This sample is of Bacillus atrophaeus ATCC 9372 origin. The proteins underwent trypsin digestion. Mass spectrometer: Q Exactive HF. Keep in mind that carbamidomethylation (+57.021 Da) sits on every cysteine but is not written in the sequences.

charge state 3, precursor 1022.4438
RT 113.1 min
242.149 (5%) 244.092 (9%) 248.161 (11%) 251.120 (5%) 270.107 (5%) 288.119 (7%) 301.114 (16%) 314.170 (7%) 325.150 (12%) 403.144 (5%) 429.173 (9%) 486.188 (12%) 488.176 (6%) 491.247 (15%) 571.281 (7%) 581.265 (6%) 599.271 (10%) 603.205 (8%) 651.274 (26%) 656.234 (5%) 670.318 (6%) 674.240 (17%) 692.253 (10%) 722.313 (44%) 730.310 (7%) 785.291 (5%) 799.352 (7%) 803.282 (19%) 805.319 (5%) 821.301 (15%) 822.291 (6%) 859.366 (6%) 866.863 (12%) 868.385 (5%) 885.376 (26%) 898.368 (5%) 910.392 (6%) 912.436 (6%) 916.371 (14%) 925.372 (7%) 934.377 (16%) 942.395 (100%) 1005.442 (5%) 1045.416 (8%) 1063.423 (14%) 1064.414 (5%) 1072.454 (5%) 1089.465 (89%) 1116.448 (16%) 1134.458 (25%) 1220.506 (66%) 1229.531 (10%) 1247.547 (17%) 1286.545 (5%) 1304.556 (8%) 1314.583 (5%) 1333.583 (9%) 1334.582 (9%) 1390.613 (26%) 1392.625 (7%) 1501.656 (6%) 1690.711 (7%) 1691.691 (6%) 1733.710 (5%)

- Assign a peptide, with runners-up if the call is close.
  EGTMSDAEIEAIGAGDQGLMFGYACNETK (prob. 0.99)

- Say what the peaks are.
  248.16 is y2, 491.25 is y4, 651.27 is y5, 722.31 is y6, 885.38 is y7, 942.40 is y8, 1089.47 is y9, 1220.51 is y10, 1333.58 is y11, 1390.61 is y12, 1690.71 is y15, 288.12 is b3, 692.25 is b7, 821.30 is b8, 934.38 is b9, 1063.42 is b10, 1134.46 is b11, 1247.55 is b12, 1304.56 is b13, 925.37 is y8-NH3, 1501.66 is y13-NH3, 270.11 is b3-H2O, 488.18 is b5-H2O, 603.21 is b6-H2O, 674.24 is b7-H2O, 803.28 is b8-H2O, 916.37 is b9-H2O, 1045.42 is b10-H2O, 1116.45 is b11-H2O, 1229.53 is b12-H2O, 1286.55 is b13-H2O, 242.15 is internal-AIG, 244.09 is internal-DQ, 301.11 is internal-GDQ, 314.17 is internal-AEI, 403.14 is internal-SDAE, 1334.58 is y11 M+1

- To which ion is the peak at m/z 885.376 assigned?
  That's y7 at m/z 885.376, in other words the last 7 residues (YACNETK), charge 1+.